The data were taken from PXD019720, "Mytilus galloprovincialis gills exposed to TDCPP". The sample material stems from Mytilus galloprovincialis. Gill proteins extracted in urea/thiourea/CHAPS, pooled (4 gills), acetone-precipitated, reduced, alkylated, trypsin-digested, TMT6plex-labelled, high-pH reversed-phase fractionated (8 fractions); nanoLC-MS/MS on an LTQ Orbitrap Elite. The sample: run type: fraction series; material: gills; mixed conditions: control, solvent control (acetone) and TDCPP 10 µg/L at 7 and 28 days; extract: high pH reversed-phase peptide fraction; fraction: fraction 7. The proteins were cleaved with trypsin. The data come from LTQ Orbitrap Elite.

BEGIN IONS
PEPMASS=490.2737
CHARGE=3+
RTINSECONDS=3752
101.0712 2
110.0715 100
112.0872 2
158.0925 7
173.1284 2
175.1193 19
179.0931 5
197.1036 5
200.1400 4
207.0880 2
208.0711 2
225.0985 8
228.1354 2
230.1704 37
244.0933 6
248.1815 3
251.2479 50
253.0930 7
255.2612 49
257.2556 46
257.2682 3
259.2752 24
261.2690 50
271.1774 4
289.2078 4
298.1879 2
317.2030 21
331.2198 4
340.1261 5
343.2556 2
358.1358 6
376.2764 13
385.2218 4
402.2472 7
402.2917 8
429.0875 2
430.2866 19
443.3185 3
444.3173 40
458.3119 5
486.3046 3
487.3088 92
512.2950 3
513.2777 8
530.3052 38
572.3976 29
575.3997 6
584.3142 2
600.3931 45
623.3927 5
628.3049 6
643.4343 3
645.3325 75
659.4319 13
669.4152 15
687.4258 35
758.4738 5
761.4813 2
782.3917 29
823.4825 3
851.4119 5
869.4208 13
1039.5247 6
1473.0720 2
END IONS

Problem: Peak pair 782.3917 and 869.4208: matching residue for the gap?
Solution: Spacing 87.0291 -> serine (S), residue mass 87.0320.

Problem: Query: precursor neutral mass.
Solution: 1467.799 Da, which is the difference m/z − 1.00728 multiplied by 3.

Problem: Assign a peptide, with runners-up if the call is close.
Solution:
1) [+229.1629]-SLGLSHDQNLR (0.99)

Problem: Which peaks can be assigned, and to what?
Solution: {"101.0712": "immonium Q", "110.0715": "immonium H", "112.0872": "immonium R-17", "158.0925": "y1-17", "175.1193": "y1", "197.1036": "internal-SH-28", "200.1400": "internal-NL-28", "207.0880": "internal-SH-18", "225.0985": "internal-SH", "228.1354": "internal-NL", "230.1704": "whole tag", "244.0933": "internal-DQ", "253.0930": "internal-HD", "271.1774": "y2-17", "289.2078": "a1", "317.2030": "b1", "340.1261": "internal-SHD", "358.1358": "internal-DQN", "385.2218": "y3-17", "402.2472": "y3", "402.2917": "a2", "430.2866": "b2", "487.3088": "b3", "512.2950": "y4-18", "513.2777": "y4-17", "530.3052": "y4", "572.3976": "a4", "600.3931": "b4", "628.3049": "y5-17", "645.3325": "y5", "659.4319": "a5", "669.4152": "b5-18", "687.4258": "b5", "782.3917": "y6", "851.4119": "y7-18", "869.4208": "y7", "1039.5247": "y9"}

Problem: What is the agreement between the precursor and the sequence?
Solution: Taking 490.2738 as the calculated m/z, the error equals -0.3 ppm.

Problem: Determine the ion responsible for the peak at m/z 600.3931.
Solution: m/z 600.3931: b4, the first 4 residues (SLGL), charge 1+.

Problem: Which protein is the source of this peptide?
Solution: Eukaryotic translation initiation factor 3 subunit M (MGAL_10B009980, A0A8B6FAS4), residues 268 to 278.

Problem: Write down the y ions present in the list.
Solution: y1, y3, y4, y5, y6, y7 and y9.